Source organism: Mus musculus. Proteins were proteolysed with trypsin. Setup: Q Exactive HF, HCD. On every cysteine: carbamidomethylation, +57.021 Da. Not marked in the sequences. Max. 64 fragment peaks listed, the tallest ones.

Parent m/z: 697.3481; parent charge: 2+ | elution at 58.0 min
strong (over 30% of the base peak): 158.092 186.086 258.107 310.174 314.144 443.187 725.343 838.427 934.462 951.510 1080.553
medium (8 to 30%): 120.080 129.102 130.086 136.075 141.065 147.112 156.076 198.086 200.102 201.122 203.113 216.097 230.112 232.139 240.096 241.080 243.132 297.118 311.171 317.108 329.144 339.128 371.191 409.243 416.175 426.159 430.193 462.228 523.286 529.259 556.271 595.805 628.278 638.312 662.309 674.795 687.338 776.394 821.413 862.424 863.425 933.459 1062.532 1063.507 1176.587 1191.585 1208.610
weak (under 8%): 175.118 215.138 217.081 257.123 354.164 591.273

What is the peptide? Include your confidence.
NAQEILSDNVYK, probability 99%

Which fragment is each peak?
129.102: y(1)-H2O
130.086: y(1)-NH3
136.075: immonium Y
147.112: y(1)
158.092: a(2)
186.086: b(2)
200.102: internal AQ
201.122: internal LS
215.138: internal EI-CO
230.112: internal QE-CO
240.096: internal QE-H2O
243.132: internal EI
258.107: internal QE
297.118: b(3)-NH3
310.174: y(2)
314.144: b(3)
317.108: internal SDN
329.144: internal AQE
371.191: internal QEI
409.243: y(3)
416.175: internal SDNV
426.159: b(4)-NH3
430.193: internal LSDN
443.187: b(4)
523.286: y(4)
556.271: b(5)
595.805: y(10)-H2O++
638.312: y(5)
725.343: y(6)
838.427: y(7)
951.510: y(8)
1080.553: y(9)
1191.585: y(10)-NH3
1208.610: y(10)
Likely co-fragmented peptide: QSLEASLAETEGR (2+), giving y(1) 175.118, b(2) 216.097, y(2) 232.139, y(4) 462.228, b(5) 529.259, y(5) 591.273, y(6) 662.309, y(8) 862.424, y(9) 933.459